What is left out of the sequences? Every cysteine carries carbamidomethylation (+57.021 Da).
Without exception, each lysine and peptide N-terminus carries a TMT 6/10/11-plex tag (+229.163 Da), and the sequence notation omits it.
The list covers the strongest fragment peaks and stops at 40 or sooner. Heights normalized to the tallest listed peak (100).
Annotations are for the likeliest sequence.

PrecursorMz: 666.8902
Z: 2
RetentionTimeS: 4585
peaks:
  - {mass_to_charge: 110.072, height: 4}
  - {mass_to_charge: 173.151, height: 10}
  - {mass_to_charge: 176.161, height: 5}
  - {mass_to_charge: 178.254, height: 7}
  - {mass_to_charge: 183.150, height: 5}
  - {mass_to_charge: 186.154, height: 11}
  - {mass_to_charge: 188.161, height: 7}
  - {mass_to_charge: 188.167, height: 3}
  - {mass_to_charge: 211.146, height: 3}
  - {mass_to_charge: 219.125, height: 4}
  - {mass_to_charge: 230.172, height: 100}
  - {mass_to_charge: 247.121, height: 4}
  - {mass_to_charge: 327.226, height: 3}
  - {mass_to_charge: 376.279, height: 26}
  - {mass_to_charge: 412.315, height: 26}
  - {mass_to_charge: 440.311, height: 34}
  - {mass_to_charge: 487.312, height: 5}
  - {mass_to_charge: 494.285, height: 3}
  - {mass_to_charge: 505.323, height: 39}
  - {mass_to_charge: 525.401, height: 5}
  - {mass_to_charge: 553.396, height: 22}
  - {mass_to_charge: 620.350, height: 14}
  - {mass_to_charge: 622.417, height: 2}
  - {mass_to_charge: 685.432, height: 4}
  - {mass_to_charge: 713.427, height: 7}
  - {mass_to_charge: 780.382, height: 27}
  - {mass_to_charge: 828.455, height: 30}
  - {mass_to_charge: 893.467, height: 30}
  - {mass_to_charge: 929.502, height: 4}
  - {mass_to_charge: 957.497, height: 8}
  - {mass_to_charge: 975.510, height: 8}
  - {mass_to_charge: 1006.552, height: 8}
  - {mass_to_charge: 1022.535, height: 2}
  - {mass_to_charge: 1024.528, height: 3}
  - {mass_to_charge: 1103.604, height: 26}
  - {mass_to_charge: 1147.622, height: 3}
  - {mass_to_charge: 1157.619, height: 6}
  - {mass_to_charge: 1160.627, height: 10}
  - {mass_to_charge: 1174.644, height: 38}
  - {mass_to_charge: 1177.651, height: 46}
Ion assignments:
mz,ion
376.279,y(1)
505.323,y(2)
620.350,y(3)
780.382,y(4)
893.467,y(5)
1006.552,y(6)
327.226,b(1)
440.311,b(2)
553.396,b(3)
713.427,b(4)
828.455,b(5)
957.497,b(6)
487.312,y(2)-H2O
412.315,a(2)
525.401,a(3)
685.432,a(4)
929.502,a(6)
230.172,whole tag
Hits:
1. PILCDEK, probability 99%
Intensity explained: 65%; Bonds covered: 6 of 6; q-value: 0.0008; Precursor neutral mass: 1331.766 Da

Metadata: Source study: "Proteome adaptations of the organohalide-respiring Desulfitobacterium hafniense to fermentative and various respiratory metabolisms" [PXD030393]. Organism(s): Desulfitobacterium hafniense DCB-2. Experimental condition: strain: DCB-2; material: cells; extract: OFF-Gel peptide fraction; fraction: 02. Proteolysis was carried out with trypsin. MS2 spectra: HCD, acquired on Orbitrap Fusion Lumos.